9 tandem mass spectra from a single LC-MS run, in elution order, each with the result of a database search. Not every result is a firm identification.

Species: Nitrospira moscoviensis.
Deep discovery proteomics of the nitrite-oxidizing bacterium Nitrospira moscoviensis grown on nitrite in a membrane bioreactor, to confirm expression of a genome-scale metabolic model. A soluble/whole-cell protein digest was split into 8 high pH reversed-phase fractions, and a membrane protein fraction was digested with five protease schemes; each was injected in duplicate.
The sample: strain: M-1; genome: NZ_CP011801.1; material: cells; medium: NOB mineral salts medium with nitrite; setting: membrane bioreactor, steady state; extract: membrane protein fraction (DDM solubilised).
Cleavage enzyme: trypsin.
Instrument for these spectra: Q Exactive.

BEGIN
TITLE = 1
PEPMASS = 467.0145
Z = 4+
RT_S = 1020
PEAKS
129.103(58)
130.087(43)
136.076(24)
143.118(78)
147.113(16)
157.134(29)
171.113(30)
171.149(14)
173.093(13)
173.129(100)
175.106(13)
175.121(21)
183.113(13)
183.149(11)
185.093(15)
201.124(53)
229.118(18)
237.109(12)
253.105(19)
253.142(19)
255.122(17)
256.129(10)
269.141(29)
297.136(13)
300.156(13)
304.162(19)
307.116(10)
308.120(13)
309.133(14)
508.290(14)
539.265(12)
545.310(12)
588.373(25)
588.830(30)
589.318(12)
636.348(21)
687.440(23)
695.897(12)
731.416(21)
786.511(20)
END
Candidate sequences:
#1 TVTTATLSGVRPVDRYK selected as M+1, fairly high
Protein's organism: Nitrospira moscoviensis | Order taken from the database: T1-V2, T6-L7, G9-Y16
Assignments: y1-H2O at 129.10; y1-NH3 at 130.09; imm(Y) at 136.08; y1 at 147.11; a2 at 173.13; b2-H2O at 183.11; b2 at 201.12; y8-NH3^2+ at 508.29; y9^2+ at 545.31; y10^2+ at 588.83; y12^2+ at 695.90; y13^2+ at 731.42

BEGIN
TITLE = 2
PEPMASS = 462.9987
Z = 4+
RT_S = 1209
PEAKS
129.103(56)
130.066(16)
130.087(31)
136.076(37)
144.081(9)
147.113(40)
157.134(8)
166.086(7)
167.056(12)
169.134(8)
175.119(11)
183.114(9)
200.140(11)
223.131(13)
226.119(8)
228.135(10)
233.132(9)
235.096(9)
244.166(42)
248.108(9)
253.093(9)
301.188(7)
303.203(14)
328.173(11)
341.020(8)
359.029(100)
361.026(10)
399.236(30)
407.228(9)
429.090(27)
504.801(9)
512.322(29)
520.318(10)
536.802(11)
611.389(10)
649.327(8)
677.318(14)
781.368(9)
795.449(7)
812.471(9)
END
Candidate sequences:
#1 NGRWYVM(+15.99)IQRPLGNK selected as M+1, medium
Assignments: y1-H2O at 129.10; y1-NH3 at 130.09; imm(Y) at 136.08; y1 at 147.11; b3 at 328.17; y9-CH4SO^2+ at 504.80; y9^2+ at 536.80; a5 at 649.33; b5 at 677.32; y7-NH3 at 795.45; y7 at 812.47

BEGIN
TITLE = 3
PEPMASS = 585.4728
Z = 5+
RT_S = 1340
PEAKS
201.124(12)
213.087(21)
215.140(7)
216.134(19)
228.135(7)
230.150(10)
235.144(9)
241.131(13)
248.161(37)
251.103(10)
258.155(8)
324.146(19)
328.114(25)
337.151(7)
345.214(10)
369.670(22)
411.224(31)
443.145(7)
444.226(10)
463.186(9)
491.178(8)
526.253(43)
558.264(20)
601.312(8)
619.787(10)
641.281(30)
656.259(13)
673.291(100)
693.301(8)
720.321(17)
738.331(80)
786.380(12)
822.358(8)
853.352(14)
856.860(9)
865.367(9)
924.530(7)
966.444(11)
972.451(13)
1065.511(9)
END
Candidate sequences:
#1 TREGNDLWHEM(+15.99)QESKVIDPDDYTK selected as M+1, high
Protein's organism: Nitrospira moscoviensis | Order taken from the database: T1-R2, E3-G4, H9-E10, Q12-S14, T23-K24
Assignments: internal DP at 213.09; internal SK at 216.13; y2-H2O at 230.15; b2-NH3 at 241.13; y2 at 248.16; b2 at 258.16; internal WH at 324.15; internal DPD at 328.11; b6^2+ at 337.15; y6^2+ at 369.67; y3 at 411.22; internal DPDD at 443.15; b4 at 444.23; internal PDDY at 491.18; y4 at 526.25; b5 at 558.26; b10^2+ at 619.79; y5 at 641.28; b6-NH3 at 656.26; b6 at 673.29; b11^2+ at 693.30; y6-H2O at 720.32; y6 at 738.33; b7 at 786.38; y7 at 853.35; b14-NH3^2+ at 856.86; b14^2+ at 865.37; y8 at 966.44; b8 at 972.45; y9 at 1065.51

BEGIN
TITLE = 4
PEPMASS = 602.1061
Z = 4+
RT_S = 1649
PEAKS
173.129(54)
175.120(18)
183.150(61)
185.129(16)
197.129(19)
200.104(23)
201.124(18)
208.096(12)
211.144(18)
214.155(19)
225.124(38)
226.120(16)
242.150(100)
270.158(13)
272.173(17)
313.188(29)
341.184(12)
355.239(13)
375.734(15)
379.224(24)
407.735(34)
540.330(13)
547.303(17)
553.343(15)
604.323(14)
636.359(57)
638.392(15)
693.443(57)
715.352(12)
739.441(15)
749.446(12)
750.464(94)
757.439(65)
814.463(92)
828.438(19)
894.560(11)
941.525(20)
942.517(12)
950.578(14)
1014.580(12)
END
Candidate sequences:
#1 IQLAQPIKELGTVTVPIK(+57.02)M(+15.99)PR, very low
Assignments: y1 at 175.12; a2 at 214.16; b2-NH3 at 225.12; b2 at 242.15; y2 at 272.17; internal QLA at 313.19; b3 at 355.24; y6-CH4SO^2+ at 375.73; y6^2+ at 407.74; y4-CH4SO at 540.33; y4 at 604.32; y11^2+ at 636.36; internal PIKELG at 638.39; y6-CH4SO at 750.46; y6 at 814.46; y8-CH4SO at 950.58; y8 at 1014.58

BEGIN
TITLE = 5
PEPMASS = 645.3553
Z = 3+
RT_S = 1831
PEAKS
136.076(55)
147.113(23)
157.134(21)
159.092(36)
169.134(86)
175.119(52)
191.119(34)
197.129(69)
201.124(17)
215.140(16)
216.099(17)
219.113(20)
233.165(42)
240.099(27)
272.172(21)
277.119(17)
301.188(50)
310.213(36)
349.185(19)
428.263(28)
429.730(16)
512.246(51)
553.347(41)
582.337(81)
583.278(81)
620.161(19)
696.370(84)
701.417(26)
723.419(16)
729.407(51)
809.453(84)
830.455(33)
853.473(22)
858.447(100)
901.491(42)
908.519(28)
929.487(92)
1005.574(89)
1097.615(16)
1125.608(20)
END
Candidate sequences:
#1 (+57.02)-RLTPGFEAPVLLAYSSR, medium
Assignments: imm(Y) at 136.08; internal PV-CO at 169.13; y1 at 175.12; internal PV at 197.13; internal LT at 215.14; internal FE at 277.12; internal PVL at 310.21; y3 at 349.19; b3 at 428.26; b7^2+ at 429.73; y4 at 512.25; b5 at 582.34; y6 at 696.37; b6 at 729.41; y7 at 809.45; a7 at 830.46; b7 at 858.45; a8 at 901.49; y8 at 908.52; b8 at 929.49; y9 at 1005.57; a10 at 1097.62; b10 at 1125.61

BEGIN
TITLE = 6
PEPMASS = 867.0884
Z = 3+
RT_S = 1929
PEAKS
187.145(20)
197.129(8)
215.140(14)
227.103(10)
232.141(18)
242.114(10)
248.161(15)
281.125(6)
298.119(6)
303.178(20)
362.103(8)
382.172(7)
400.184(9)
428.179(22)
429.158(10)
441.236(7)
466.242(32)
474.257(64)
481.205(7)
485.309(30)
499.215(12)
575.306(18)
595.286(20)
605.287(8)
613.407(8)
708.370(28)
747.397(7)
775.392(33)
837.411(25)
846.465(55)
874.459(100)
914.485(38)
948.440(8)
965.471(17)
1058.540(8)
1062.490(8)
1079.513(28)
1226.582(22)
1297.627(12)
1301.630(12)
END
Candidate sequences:
#1 FWRDVAVPGSGEAFNQELEYAGR selected as M+1, high
Protein's organism: Nitrospira moscoviensis | Order taken from the database: F1-D4, V5-A6, P8-E12, G22-R23
Assignments: internal VP at 197.13; y2 at 232.14; internal PGS at 242.11; y3 at 303.18; internal PGSGE at 428.18; y4 at 466.24; internal PGSGEA at 499.22; y5 at 595.29; b4 at 605.29; y6 at 708.37; a6 at 747.40; b6 at 775.39; y7 at 837.41; a7 at 846.47; b7 at 874.46; y8-NH3 at 948.44; y8 at 965.47; y9-NH3 at 1062.49; y9 at 1079.51; y10 at 1226.58; y11 at 1297.63; b12 at 1301.63

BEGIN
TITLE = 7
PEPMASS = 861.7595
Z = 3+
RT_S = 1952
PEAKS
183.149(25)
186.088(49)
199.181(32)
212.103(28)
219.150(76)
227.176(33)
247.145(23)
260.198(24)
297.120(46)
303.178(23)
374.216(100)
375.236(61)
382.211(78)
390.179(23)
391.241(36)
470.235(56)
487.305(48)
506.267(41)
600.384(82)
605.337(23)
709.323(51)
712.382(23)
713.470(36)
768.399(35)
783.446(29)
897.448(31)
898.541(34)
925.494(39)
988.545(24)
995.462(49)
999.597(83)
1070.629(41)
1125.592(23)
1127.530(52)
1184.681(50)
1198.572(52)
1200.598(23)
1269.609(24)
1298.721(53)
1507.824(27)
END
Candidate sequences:
#1 (+27.99)-VRADKNVNAGFNAATEEYVDMIK, medium
#2 VRADK(+27.99)NVNAGFNAATEEYVDMIK, very low
The site of the modification is ambiguous.
Assignments for the leading candidate: y2 at 260.20; y3-NH3 at 374.22; internal NAGF at 390.18; y3 at 391.24; b4 at 470.24; y4 at 506.27; y5 at 605.34; b6 at 712.38; y6 at 768.40; y7 at 897.45; b8 at 925.49; y9 at 1127.53; y10 at 1198.57; b11 at 1200.60; y11 at 1269.61

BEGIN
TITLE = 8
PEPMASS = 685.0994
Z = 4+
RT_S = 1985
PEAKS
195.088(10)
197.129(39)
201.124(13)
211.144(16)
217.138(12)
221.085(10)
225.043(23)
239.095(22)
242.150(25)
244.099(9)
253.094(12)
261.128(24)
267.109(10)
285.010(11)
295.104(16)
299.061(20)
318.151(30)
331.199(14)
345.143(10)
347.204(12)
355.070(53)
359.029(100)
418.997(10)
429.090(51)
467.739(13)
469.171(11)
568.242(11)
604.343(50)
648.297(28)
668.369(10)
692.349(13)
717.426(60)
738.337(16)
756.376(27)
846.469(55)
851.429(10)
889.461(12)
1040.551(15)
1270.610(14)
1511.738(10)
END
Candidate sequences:
#1 LM(+15.99)GIVSEHDLLGALDDGHELGTVTAR selected as M+2, fairly high
Protein's organism: Nitrospira moscoviensis | Order taken from the database: L1-M2, I4-L11, G12-A13, G17-H18, G21-V23, T24-R26
Assignments: b2-CH4SO at 197.13; internal LGA at 242.15; b2 at 261.13; b3 at 318.15; y3 at 347.20; internal SEHD at 469.17; y6 at 604.34; y13^2+ at 692.35; y7 at 717.43; y15^2+ at 756.38; y8 at 846.47; y10 at 1040.55; y12 at 1270.61; y15 at 1511.74

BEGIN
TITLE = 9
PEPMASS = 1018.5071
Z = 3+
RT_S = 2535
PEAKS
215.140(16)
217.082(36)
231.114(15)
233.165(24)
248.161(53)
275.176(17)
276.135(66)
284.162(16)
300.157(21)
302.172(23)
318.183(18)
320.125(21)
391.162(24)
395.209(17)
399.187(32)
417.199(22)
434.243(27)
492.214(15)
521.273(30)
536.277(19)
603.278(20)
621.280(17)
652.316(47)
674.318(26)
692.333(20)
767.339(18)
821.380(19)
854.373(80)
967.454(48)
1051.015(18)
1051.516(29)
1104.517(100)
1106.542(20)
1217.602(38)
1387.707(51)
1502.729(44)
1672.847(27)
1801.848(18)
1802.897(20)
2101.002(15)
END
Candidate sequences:
#1 SLTDFGAFIGLEEGIDGLIHISDMSWTK selected as M+1, high
Protein's organism: Nitrospira moscoviensis | Order taken from the database: S1-T3, F5-G6, F8-I9, G10-E13, G14-I15, G17-L18, T27-K28
Assignments: internal LT at 215.14; internal TD at 217.08; y2 at 248.16; internal FGA at 276.14; b3-H2O at 284.16; internal GLE at 300.16; b3 at 302.17; internal FIG at 318.18; internal DFG at 320.13; internal DFGA at 391.16; b4-H2O at 399.19; b4 at 417.20; y3 at 434.24; y4 at 521.27; b6-H2O at 603.28; b6 at 621.28; y5 at 652.32; b7-H2O at 674.32; b7 at 692.33; y6 at 767.34; b8-H2O at 821.38; y7 at 854.37; y8 at 967.45; y19^2+ at 1051.02; y19^2+ 13C at 1051.52; y9 at 1104.52; y10 at 1217.60; y12 at 1387.71; y13 at 1502.73; y15 at 1672.85; y19 at 2101.00